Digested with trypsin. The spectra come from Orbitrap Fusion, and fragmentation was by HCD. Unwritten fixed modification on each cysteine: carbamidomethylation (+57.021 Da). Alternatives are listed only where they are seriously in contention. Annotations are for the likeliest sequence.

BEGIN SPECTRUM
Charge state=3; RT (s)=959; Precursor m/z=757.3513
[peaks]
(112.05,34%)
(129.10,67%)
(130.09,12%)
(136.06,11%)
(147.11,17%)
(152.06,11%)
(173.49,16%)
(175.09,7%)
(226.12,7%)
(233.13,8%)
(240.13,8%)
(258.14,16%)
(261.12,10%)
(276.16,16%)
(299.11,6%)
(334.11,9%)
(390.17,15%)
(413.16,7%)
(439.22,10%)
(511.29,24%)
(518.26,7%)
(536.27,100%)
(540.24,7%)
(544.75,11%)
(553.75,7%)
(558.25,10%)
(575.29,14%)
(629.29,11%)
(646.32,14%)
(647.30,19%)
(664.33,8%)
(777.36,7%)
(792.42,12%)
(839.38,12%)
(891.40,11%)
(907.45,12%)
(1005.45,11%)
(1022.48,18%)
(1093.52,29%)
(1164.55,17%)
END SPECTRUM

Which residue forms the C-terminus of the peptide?
K, that is, lysine.

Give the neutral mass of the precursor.
Taking the proton mass 1.00728 off the m/z and then multiplying by 3 gives 2269.032 Da.

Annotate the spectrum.
y1 at 147.11 | y2 at 276.16 | y3 at 439.22 | y4 at 536.27 | y5 at 664.33 | y6 at 792.42 | y7 at 907.45 | y8 at 1022.48 | y9 at 1093.52 | y10 at 1164.55 | b5 at 575.29 | b6 at 777.36 | b7 at 891.40 | b8 at 1005.45 | b9(2+) at 553.75 | y1-18 at 129.10 | y1-17 at 130.09 | y2-18 at 258.14 | y4-18 at 518.26 | y5-18 at 646.32 | y5-17 at 647.30 | y14-18(2+) at 839.38 | b5-64 at 511.29 | b5-17 at 558.25 | b9-18(2+) at 544.75 | internal-QP at 226.12 | internal-PY-28 at 233.13 | internal-PY at 261.12 | internal-GEM[Oxidation] at 334.11 | internal-PYE at 390.17

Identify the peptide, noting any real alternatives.
* KLGEM[Oxidation]W[Oxidation]NNTAADDKQPYEK, probability 0.90

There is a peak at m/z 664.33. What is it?
The annotation at m/z 664.33 is y5, which stands for the last 5 residues (QPYEK), charge 1+.